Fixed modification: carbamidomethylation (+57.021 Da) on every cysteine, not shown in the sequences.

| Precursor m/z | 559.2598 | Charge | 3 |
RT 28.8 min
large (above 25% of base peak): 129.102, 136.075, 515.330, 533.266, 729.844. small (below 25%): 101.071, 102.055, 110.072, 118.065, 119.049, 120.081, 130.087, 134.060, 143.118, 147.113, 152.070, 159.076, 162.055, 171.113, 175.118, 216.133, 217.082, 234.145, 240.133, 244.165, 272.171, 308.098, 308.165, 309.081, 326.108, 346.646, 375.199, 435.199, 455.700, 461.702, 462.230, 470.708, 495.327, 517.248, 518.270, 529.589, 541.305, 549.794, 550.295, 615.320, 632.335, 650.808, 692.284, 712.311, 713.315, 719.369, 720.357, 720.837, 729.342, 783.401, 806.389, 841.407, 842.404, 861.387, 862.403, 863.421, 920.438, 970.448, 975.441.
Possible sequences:
1. KGNAFPPANSPCCQK - fairly high, 90%
PTMs: only the fixed ones
Calculated mass: 1674.7606 Da
Precursor mass error: -1.8 ppm
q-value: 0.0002
From protein: Bifunctional inhibitor/plant lipid transfer protein/seed storage helical domain-containing protein (AXG93_1762s1010, A0A176WAJ7)
Residues: 40-54
Precursor neutral mass: 1674.758 Da
Explained peaks: 147.113 [y1]; 435.199 [y3]; 692.284 [y5]; 346.646 [y5^2+]; 518.270 [b5]; 615.320 [b6]; 308.165 [b6^2+]; 783.401 [b8]; 129.102 [y1-H2O]; 130.087 [y1-NH3]; 272.171 [a3]; 101.071 [Q immonium]; 120.081 [F immonium]

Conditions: The sample was prepared from Marchantia polymorpha. The sample: run type: fraction series; material: thallus with rhizoids; pooled conditions: Tak-1, Tak-2, Mpfer-1, Mpmri-1; extract: strong cation exchange fractionation; fraction: SCX fraction 7. Cleaved with trypsin. Data were collected with HCD fragmentation on Q Exactive Plus.